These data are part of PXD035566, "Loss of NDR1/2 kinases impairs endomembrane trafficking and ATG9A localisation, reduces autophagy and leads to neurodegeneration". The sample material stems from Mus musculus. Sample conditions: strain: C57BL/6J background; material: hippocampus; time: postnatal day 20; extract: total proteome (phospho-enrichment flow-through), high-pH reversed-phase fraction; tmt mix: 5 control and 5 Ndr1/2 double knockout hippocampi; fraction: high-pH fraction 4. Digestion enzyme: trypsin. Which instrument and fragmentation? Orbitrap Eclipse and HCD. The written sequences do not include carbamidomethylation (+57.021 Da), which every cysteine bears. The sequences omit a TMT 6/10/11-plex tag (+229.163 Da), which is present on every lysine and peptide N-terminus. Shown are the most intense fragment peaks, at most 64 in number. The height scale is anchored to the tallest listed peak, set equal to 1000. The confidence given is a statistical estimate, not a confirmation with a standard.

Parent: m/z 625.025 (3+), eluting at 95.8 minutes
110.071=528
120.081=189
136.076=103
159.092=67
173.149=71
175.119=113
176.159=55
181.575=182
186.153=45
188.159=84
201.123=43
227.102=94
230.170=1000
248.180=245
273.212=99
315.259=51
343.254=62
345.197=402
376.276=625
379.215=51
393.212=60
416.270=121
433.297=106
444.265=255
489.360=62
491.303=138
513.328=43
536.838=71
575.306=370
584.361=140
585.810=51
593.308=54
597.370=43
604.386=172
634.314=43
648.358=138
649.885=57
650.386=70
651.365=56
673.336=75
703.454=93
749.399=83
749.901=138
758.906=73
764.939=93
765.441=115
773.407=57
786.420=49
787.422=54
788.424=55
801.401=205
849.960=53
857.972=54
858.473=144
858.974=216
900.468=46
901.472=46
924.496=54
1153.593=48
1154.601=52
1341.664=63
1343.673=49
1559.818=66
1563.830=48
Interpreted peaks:
230.170 tag ion
345.197 b1
376.276 y1
416.270 a2
444.265 b2
491.303 y2
536.838 y7++
575.306 b3
585.810 b8++
604.386 y3
649.885 y9++
650.386 y9++ iso1
703.454 y4
749.399 b11++
749.901 b11++ iso1
764.939 y11++
765.441 y11++ iso1
773.407 a5
801.401 b5
900.468 b6
901.472 b6 iso1
1153.593 b8-NH3
1154.601 b8-NH3 iso1
Possible identities:
* DVMPEVNRVLDK - 0.99
Modified residues: only the fixed ones
Calculated mass: 1872.0545 Da
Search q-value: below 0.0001
Order not shown by the fragments: P4-E5, N7-R8